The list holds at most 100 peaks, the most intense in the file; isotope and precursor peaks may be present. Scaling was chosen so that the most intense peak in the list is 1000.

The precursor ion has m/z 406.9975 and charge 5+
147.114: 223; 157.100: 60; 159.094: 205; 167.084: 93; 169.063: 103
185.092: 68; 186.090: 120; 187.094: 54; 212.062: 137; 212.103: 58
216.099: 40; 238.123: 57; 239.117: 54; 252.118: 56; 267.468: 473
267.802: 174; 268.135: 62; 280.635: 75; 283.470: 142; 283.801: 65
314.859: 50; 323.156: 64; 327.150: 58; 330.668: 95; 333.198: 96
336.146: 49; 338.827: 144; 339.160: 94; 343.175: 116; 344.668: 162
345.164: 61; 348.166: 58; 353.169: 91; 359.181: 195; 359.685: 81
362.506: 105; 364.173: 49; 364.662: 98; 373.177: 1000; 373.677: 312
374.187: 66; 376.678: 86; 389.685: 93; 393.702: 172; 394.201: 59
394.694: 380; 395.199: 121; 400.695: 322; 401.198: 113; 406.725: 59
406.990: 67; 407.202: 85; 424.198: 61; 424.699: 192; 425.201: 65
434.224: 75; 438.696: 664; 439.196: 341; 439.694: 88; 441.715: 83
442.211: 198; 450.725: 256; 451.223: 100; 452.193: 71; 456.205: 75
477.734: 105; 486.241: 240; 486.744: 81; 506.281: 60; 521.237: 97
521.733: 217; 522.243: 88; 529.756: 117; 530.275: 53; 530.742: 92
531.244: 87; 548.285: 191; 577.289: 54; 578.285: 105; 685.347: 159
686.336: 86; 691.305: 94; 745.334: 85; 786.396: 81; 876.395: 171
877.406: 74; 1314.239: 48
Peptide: GQHEVHGMPSANTHNTWK (confidence 0.99)
Modified residues: none
Elemental formula: C86H127N29O27S
Precursor error: +16.4 ppm
Share of listed intensity explained: 60%
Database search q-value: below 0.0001
Taxon: Homo sapiens
Residues the ladder does not order: G1-Q2, H3-E4, V5-H6, N15-T16
Peak identities: y1 +K (147.114); y2 +W (333.198); y4 +NT (548.285); y5 +H (685.347); y5²⁺ (343.175); y6 +T (786.396); y6²⁺ (393.702); y7²⁺ +N (450.725); y8²⁺ +A (486.241); y9²⁺ +S (529.756); y10²⁺ +P (578.285); b2 +GQ (186.090); b4 +HE (452.193); b6²⁺ +VH (344.668); b7 +G (745.334); b7²⁺ (373.177); b8 +M (876.395); b8²⁺ (438.696); b10²⁺ +PS (530.742); y4-H2O (530.275); y7-H2O²⁺ (441.715); y7-NH3²⁺ (442.211); y8-NH3²⁺ (477.734); y9-NH3²⁺ (521.237); b2-NH3 (169.063); b6-NH3²⁺ (336.146); b7-H2O²⁺ (364.173); b7-NH3²⁺ (364.662); b10-H2O²⁺ (521.733); a4 (424.198); int. PS-CO (157.100); int. PS-H2O (167.084); int. PS (185.092); int. NT (216.099); int. TH (239.117); int. VHGM (425.201); imm W (159.094); b7²⁺+i (373.677); y6²⁺+i (394.201); b8²⁺+i (439.196); b8²⁺+2i (439.694); y7²⁺+i (451.223); y8²⁺+i (486.744); b10²⁺+i (531.244); b8+i (877.406)

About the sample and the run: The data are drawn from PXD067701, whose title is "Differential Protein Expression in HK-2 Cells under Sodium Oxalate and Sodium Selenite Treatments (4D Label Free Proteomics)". Biological source: Homo sapiens. Recorded for this sample: strain: HK-2; material: cells. Digestion of the proteins employed trypsin. Instrument: Q Exactive; fragmentation: HCD.